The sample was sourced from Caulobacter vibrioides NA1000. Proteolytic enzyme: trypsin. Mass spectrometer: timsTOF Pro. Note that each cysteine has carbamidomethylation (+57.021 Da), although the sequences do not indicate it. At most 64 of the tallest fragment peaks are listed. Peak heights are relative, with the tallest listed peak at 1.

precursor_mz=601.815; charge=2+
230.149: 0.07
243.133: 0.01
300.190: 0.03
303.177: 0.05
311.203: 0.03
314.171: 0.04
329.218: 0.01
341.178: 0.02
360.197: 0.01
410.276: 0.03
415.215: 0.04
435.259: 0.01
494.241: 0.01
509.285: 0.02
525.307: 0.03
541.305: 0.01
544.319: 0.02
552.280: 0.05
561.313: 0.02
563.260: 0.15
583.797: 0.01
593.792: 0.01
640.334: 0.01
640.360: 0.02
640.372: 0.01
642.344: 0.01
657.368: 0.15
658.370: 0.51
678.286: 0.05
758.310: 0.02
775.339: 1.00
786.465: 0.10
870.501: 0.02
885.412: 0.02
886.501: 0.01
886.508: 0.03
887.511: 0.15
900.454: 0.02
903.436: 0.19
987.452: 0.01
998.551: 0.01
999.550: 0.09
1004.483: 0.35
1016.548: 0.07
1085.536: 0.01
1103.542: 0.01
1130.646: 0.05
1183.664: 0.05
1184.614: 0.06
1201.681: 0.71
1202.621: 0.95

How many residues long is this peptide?
Residues: 10.

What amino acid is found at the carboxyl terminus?
Arginine, written R.

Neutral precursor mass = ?
By the relation M = (m/z − 1.00728) × 2, M is 1201.615 Da.

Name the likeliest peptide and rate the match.
VVTKPDMEQR
How sure: 99%

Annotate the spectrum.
{"b3": 300.190, "y2": 303.177, "int VTK": 329.218, "b4-H2O": 410.276, "y9++": 552.280, "y4": 563.260, "b6": 640.372, "y5": 678.286, "y6-NH3": 758.310, "y6": 775.339, "b8": 900.454, "y7": 903.436, "y8-NH3": 987.452, "y8": 1004.483, "y9-H2O": 1085.536, "y9": 1103.542, "p": 1202.621}
Apparently also in the isolation window: ALETKPVNATR, 2+, precursor 600.34. Ions: b3 314.171, b4 415.215, y6 657.368, y8 886.508